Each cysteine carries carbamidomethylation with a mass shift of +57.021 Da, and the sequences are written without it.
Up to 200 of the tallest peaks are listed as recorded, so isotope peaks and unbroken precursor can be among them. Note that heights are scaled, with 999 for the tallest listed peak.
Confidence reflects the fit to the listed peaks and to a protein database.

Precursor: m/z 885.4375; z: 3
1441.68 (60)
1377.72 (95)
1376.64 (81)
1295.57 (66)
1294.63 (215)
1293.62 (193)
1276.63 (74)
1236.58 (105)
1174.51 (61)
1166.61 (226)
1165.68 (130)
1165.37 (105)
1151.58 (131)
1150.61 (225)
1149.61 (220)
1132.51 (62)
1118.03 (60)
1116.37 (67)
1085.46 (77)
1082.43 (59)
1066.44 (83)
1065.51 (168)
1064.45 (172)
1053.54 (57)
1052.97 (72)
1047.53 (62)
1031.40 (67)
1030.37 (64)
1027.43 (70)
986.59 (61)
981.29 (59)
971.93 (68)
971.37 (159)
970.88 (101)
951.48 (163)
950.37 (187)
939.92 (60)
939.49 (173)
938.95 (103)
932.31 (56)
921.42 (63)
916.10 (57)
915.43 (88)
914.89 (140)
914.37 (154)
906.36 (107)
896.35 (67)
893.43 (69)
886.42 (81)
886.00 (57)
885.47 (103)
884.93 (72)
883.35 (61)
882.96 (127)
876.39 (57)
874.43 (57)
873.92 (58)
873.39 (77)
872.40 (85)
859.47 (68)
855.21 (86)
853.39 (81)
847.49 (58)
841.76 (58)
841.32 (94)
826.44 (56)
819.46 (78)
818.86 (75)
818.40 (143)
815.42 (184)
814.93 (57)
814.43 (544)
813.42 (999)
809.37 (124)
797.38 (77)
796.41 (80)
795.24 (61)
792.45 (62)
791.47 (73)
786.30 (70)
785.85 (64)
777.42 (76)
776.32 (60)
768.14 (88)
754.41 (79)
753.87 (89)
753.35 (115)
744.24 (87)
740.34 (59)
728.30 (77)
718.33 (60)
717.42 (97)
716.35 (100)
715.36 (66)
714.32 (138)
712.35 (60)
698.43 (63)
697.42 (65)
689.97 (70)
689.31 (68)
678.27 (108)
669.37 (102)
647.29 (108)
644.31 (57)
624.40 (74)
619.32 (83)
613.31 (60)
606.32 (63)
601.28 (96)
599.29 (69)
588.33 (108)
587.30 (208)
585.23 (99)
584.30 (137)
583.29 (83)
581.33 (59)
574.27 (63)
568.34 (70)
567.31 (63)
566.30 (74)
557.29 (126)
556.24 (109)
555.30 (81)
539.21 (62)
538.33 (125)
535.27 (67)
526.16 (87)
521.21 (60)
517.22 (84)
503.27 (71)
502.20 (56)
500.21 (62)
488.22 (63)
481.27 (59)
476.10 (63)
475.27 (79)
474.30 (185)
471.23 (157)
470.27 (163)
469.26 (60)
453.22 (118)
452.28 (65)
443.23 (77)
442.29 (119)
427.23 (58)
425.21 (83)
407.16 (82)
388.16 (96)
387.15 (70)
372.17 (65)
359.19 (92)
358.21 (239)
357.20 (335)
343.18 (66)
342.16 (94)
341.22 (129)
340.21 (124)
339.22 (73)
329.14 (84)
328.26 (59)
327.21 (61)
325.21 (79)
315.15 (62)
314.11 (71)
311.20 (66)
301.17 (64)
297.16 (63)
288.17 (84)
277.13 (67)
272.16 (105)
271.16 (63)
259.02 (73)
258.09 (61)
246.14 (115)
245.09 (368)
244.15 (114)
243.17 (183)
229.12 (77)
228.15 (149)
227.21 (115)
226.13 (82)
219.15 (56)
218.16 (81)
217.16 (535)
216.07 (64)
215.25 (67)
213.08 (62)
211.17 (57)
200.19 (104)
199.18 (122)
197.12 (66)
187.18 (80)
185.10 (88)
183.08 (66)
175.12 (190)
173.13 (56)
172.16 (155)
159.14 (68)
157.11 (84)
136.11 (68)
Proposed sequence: MLLENLIEEEM[+15.9949]GATNHPELWLR, probability 99%
Theoretical neutral mass: 2653.2880 Da
Matched intensity: 29%
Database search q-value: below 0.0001
Protein: TENA/THI-4 protein (Tery_0845, Q117R9)
Measured neutral mass: 2653.291 Da
Fragment assignments:
| m/z | ion |
|---|---|
| 157.11 | y1-H2O |
| 159.14 | imm. W |
| 175.12 | y1 |
| 217.16 | a2 |
| 245.09 | b2 |
| 271.16 | y2-NH3 |
| 288.17 | y2 |
| 340.21 | b3-H2O |
| 407.16 | y6 2+ |
| 474.30 | y3 |
| 475.27 | y3 M+1 |
| 583.29 | b5-H2O or y9 2+ |
| 587.30 | y4 |
| 601.28 | b5 |
| 647.29 | y11 2+ |
| 714.32 | b6 |
| 715.36 | b6 M+1 |
| 716.35 | y5 |
| 809.37 | b7-H2O |
| 813.42 | y6 |
| 814.43 | y6 M+1 |
| 853.39 | b15 2+ |
| 914.37 | y15 2+ |
| 921.42 | b16 2+ |
| 939.49 | b8-NH3 |
| 950.37 | y7 |
| 971.37 | y16 2+ |
| 1027.43 | y17 2+ |
| 1047.53 | y8-NH3 |
| 1064.45 | y8 |
| 1085.46 | b9 |
| 1165.68 | y9 |
| 1236.58 | y10 |
| 1293.62 | y11 |

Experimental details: Sample source (organism): Trichodesmium erythraeum IMS101. Sample conditions: strain: IMS101. Proteolytic enzyme: trypsin. Instrument for these spectra: Orbitrap Fusion. Fragment masses are of low resolution, good to about 0.5 m/z.